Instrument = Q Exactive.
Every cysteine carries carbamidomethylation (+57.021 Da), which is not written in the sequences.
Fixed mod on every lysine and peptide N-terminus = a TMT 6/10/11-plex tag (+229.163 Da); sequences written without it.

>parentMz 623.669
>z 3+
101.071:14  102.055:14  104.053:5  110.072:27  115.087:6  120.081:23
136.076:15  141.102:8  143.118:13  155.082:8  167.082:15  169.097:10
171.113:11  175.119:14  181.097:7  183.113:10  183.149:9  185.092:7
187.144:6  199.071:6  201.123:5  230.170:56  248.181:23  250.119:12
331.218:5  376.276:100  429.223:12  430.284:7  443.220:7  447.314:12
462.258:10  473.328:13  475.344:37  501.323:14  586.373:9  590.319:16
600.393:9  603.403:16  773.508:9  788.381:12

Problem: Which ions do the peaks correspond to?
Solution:
  376.28 y1
  475.34 y2
  603.40 y3
  773.51 y5
  331.22 b1
  462.26 b2
  590.32 b3
  586.37 y3-NH3
  788.38 b5-H3PO4
  101.07 immonium Q
  102.06 immonium E
  104.05 immonium M
  230.17 tag ion

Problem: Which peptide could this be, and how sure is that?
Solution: TMQES(ph)PLGLQVK
Match confidence: 99%
Close rivals: n/a